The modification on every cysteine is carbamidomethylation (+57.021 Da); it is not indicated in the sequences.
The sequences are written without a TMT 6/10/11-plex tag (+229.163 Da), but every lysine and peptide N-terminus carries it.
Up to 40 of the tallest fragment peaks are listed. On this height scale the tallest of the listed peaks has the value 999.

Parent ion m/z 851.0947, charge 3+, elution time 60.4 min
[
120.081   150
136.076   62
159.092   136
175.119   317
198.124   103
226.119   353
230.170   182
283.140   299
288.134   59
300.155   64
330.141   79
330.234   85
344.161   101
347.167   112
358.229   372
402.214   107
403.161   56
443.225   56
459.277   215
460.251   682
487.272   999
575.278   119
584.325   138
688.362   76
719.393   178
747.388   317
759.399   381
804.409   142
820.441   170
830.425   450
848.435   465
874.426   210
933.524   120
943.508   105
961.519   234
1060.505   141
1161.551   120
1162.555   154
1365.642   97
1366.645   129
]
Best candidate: QEPYTLPQGFTWDALDLGDR (99%)
Modifications: only the fixed ones | Theoretical neutral mass: 2550.2594 Da | Intensity explained: 96% | Backbone bonds with an ion: 16 of 19 | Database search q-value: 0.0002 | Organism: Rattus norvegicus | Measured neutral mass: 2550.262 Da | Stretches of unproven order: P7-Q8, G9-F10, G18-D19
Peak identities: b2 at 487.27, y4 at 460.25, b5 at 848.44, b5-H2O at 830.43, y7 at 759.40, b1 at 358.23, internal PQ at 226.12, y1 at 175.12, b4 at 747.39, internal PQG at 283.14, b6 at 961.52, a2 at 459.28, y8 at 874.43, whole tag at 230.17, a4 at 719.39, a5 at 820.44, y10 13C at 1162.56, imm(F) at 120.08, y9 at 1060.51, b3 at 584.33, imm(W) at 159.09, y12 13C at 1366.65, a6 at 933.52, y10 at 1161.55, y5 at 575.28, y3 at 347.17, b6-H2O at 943.51, internal PQ-CO at 198.12, y12 at 1365.64, a1 at 330.23, y3-NH3 at 330.14, y6 at 688.36, internal DAL at 300.16, imm(Y) at 136.08, internal TW at 288.13, y4-NH3 at 443.23, internal TWD at 403.16

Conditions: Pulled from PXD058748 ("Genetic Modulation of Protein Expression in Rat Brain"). Sample organism: Rattus norvegicus. Sample details: material: whole brain. Proteolysis: trypsin. The fragmentation method was HCD, and the measurements were made on Orbitrap Fusion.